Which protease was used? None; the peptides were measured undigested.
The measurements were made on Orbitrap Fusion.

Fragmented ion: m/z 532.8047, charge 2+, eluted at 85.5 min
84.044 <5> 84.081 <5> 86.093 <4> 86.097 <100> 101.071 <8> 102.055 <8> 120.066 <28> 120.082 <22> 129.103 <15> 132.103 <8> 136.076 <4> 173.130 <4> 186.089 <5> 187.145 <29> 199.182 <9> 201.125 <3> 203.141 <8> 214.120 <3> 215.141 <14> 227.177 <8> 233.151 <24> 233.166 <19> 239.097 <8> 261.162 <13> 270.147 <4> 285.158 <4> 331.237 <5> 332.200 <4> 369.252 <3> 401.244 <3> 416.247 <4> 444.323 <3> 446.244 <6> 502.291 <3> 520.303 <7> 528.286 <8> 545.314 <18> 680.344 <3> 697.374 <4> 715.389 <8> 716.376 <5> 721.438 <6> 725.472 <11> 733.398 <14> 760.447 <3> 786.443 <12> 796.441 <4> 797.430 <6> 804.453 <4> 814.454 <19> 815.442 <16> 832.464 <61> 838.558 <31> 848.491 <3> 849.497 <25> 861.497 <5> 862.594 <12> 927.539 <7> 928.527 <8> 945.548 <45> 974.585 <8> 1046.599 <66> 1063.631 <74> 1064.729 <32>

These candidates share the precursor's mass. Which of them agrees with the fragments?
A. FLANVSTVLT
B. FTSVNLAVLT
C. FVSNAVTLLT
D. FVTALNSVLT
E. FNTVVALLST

A, namely FLANVSTVLT. Match counts for b and y ions: 11 for A, 5 for B, 4 for C, 5 for D and 2 for E.

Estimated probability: 0.99
Fragment annotation: 86.10 [imm(L/I)]; 102.06 [y(1)-H2O]; 120.07 [y(1)]; 120.08 [imm(F)]; 173.13 [internal-TV-CO]; 186.09 [internal-AN]; 201.13 [internal-TV]; 214.12 [internal-NV]; 215.14 [y(2)-H2O]; 233.15 [y(2)]; 233.17 [a(2)]; 261.16 [b(2)]; 285.16 [internal-ANV]; 332.20 [b(3)]; 401.24 [internal-STVL]; 446.24 [b(4)]; 502.29 [y(5)-H2O]; 520.30 [y(5)]; 528.29 [b(5)-NH3]; 545.31 [b(5)]; 715.39 [b(7)-H2O]; 733.40 [b(7)]; 786.44 [y(8)-H2O]; 804.45 [y(8)]; 814.45 [b(8)-H2O]; 815.44 [b(8)-NH3]; 832.46 [b(8)]; 927.54 [b(9)-H2O]; 928.53 [b(9)-NH3]; 945.55 [b(9)]